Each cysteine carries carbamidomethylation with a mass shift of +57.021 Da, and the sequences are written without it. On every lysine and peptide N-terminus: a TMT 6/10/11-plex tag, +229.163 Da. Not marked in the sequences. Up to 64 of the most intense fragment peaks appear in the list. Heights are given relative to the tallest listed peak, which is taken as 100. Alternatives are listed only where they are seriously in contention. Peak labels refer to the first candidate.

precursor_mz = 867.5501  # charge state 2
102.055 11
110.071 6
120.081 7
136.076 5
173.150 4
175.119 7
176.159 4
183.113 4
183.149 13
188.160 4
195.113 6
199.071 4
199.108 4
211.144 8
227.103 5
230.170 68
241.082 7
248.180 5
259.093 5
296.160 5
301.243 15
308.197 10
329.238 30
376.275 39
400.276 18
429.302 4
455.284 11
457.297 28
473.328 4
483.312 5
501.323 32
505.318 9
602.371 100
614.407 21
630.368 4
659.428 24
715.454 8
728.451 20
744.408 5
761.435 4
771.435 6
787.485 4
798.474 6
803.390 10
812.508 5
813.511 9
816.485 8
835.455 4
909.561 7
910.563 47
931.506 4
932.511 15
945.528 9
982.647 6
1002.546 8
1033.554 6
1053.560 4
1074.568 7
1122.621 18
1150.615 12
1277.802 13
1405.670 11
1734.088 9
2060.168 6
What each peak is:
376.28,y1 +K
659.43,y4 +PSV
982.65,y7 +PLL
1277.80,y10 +PPT
329.24,b1 +V
457.30,b2 +Q
483.31,y7-NH3++
301.24,a1
429.30,a2
1734.09,precursor
296.16,internal-PPT
230.17,tag ion
Peptide call: VQPPTPLLPSVK, highly likely
PTMs: only the fixed ones
Matched intensity: 31%
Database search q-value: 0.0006
Source protein: Bromodomain-containing protein 4 (BRD4, O60885)
Order not shown by the fragments: P3-T5, P6-L8, P9-V11

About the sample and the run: The analysed material came from Homo sapiens. Conditions of this sample: material: esophageal biopsy; multiplexed: Barrett's esophagus, paired adjacent normal and non-Barrett's control biopsies. Digestion: trypsin. The instrument used was Q Exactive HF-X. The software merged each recognised isotope cluster into one peak at charge 1.